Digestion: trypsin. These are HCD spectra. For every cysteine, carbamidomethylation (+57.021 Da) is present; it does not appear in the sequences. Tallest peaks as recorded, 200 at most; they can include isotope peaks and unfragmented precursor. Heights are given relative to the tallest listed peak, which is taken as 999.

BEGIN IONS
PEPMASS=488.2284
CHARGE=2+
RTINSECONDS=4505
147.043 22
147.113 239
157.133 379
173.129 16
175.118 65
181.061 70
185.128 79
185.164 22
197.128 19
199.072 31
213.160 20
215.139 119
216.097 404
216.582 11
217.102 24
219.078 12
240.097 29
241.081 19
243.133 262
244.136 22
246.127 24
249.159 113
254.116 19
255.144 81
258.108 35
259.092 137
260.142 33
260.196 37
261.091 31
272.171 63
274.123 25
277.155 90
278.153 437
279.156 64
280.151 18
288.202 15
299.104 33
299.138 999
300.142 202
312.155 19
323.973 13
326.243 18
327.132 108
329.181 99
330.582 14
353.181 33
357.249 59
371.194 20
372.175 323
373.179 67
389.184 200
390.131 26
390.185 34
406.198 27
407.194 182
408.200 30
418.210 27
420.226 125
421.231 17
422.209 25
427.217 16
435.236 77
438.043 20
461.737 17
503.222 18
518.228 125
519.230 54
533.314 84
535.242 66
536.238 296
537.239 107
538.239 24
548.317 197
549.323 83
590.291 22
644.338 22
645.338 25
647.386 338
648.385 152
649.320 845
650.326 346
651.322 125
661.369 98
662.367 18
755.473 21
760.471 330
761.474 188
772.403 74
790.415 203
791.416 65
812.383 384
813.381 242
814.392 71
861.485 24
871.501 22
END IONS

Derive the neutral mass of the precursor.
Neutral mass = 2 × (m/z − 1.00728) = 974.442 Da.

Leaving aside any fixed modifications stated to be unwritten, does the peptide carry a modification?
No, there is none to report.

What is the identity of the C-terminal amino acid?
K, lysine.

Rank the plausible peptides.
YYLEEMK (confidence 0.99)

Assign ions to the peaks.
147.113 -> y1+; 215.139 -> int LE-CO; 241.081 -> int EE-H2O; 243.133 -> int LE; 244.136 -> int LE isotope; 249.159 -> int YL-CO; 259.092 -> int EE; 260.142 -> y2-H2O+; 261.091 -> int EM; 277.155 -> int YL; 278.153 -> y2+; 279.156 -> y2+ isotope; 299.138 -> a2+; 300.142 -> a2+ isotope; 327.132 -> b2+; 372.175 -> int LEE; 373.179 -> int LEE isotope; 389.184 -> y3-H2O+; 390.131 -> int EEM; 390.185 -> y3-H2O+ isotope; 406.198 -> int YLE; 407.194 -> y3+; 408.200 -> y3+ isotope; 422.209 -> b3-H2O+; 518.228 -> y4-H2O+; 519.230 -> y4-H2O+ isotope; 535.242 -> int YLEE; 536.238 -> y4+; 537.239 -> y4+ isotope; 538.239 -> y4+ 2nd isotope; 649.320 -> y5+; 650.326 -> y5+ isotope; 812.383 -> y6+; 813.381 -> y6+ isotope
Likely also present: SQIVIYPR (2+, m/z 488.28): 175.118 -> y1+; 216.097 -> b2+; 272.171 -> y2+; 329.181 -> b3+; 435.236 -> y3+; 548.317 -> y4+; 647.386 -> y5+; 760.471 -> y6+